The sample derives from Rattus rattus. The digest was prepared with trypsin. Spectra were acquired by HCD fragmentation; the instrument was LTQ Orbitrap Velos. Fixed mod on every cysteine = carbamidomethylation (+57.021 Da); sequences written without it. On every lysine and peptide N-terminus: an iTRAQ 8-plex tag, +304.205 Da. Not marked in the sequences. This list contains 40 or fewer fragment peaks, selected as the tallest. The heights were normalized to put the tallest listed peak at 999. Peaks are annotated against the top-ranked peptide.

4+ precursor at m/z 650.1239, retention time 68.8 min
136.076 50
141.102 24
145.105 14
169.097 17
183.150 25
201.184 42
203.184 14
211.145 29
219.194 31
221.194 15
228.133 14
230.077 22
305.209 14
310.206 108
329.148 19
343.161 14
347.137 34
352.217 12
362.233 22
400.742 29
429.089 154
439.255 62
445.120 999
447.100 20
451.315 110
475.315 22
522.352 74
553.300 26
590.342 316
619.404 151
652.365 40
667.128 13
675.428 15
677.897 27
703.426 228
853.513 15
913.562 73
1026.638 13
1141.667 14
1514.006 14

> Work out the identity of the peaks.
451.315: y1 +K, 522.352: y2 +A, 619.404: y3 +P, 310.206: y3++, 362.233: b1 +G, 475.315: b2 +L, 590.342: b3 +D, 703.426: b4 +I, 913.562: b6 +PL, 1026.638: b7 +L, 1141.667: b8 +D, 675.428: a4, 141.102: int. PA-CO, 169.097: int. PA, 183.150: int. IP-CO, 211.145: int. IP, 228.133: int. IN, 230.077: int. DN, 329.148: int. DNV, 343.161: int. LDN, 439.255: int. LDIP, 553.300: int. PLLDN, 652.365: int. PLLDNV, 136.076: Imm-Y, 305.209: cleaved tag

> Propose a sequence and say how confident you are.
GLDIPLLDNVINYSFPAK
Assignment confidence: high, 99%

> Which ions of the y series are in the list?
y1, y2 and y3.